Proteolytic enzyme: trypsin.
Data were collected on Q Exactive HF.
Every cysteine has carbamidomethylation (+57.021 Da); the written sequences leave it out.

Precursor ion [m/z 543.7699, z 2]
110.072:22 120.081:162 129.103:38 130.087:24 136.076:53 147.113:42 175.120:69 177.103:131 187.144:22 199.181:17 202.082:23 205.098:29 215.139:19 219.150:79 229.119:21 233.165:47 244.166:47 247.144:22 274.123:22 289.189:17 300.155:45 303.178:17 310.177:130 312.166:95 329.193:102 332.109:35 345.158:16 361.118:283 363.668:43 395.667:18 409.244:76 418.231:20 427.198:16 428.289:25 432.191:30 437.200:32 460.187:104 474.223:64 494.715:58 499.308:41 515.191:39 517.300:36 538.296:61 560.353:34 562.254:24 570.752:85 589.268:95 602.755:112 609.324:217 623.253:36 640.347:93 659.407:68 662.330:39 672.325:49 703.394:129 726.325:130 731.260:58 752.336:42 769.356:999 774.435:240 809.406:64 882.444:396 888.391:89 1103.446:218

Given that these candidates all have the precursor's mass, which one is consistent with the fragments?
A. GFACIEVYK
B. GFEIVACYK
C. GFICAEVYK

Choice C, GFICAEVYK. Tally of matched b and y ions: 6 for A, 4 for B and 8 for C.

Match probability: 0.99
Assignments:
147.113  y1
310.177  y2
409.244  y3
538.296  y4
609.324  y5
769.356  y6
882.444  y7
205.098  b2
129.103  y1-18
130.087  y1-17
752.336  y6-17
177.103  a2
229.119  internal-EV
274.123  internal-IC
300.155  internal-AEV
345.158  internal-ICA
361.118  internal-CAE
460.187  internal-CAEV
120.081  immonium F
136.076  immonium Y